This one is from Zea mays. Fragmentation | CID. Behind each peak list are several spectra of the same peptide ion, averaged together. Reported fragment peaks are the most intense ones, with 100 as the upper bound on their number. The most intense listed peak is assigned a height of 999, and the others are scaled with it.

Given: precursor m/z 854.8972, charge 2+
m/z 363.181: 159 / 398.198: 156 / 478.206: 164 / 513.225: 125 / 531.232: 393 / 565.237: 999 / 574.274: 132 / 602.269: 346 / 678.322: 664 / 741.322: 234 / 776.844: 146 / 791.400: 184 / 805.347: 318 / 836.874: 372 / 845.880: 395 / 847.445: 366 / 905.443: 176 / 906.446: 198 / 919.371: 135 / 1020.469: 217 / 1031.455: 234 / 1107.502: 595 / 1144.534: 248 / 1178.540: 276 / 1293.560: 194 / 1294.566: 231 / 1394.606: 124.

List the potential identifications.
1) VGASTDASDNIISDTDK [confident, 99%]

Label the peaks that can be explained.
565.237 y5+ | 678.322 y6+ | 1107.502 y10+ | 845.880 p-H2O++ | 531.232 b6+ | 602.269 b7+ | 805.347 y16++ | 1178.540 y11+ | 1144.534 b12+ | 741.322 y14++ | 1031.455 b11+ | 1294.566 y12+ 13C | 1020.469 y9+ | 906.446 y8+ 13C | 1293.560 y12+ | 791.400 y7+ | 905.443 y8+ | 478.206 y4+ | 363.181 y3+ | 398.198 b5-H2O+ | 776.844 y15++ | 574.274 a7+ | 513.225 b6-H2O+ | 1394.606 y13+

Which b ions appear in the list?
b6, b7, b11 and b12.